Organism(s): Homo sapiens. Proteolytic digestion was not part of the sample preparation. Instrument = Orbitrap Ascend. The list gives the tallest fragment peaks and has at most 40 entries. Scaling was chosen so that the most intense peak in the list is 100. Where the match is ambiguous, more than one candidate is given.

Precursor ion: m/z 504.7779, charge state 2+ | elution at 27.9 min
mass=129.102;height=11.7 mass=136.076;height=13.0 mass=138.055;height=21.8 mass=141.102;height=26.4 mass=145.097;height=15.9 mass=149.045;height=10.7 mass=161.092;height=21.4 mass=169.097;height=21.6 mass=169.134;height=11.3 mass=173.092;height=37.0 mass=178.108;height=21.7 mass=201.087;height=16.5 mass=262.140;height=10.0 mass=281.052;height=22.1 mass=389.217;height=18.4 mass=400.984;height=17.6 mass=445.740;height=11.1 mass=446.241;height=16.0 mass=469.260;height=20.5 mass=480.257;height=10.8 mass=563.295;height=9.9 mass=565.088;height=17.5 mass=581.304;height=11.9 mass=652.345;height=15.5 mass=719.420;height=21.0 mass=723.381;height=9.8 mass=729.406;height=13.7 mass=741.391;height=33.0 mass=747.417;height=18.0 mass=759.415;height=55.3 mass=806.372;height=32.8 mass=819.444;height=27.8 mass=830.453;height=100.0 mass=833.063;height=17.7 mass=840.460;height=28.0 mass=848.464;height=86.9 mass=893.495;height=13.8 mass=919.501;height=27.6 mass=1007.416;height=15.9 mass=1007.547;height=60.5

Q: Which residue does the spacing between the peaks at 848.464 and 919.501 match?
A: The gap is 71.037, which matches alanine (A), residue mass 71.037.

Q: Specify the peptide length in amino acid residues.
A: 11 amino acid residues.

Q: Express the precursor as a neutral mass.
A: It is 1007.541 Da, since (m/z − 1.00728) × 2 gives that value.

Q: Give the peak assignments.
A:
141.10  a2
145.10  internal-TA-CO
161.09  y2
169.10  b2
173.09  internal-TA
262.14  y3
469.26  y10²⁺
581.30  y6-H2O
652.35  y7-H2O
719.42  a8
723.38  y8-H2O
729.41  b8-H2O
741.39  y8
747.42  b8
830.45  b9-H2O
840.46  y9
848.46  b9
919.50  b10

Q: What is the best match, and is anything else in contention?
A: APVAAHTVTAA
How sure: 0.99

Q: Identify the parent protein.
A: Zinc finger RNA-binding protein (ZFR, Q96KR1), residues 69 to 79.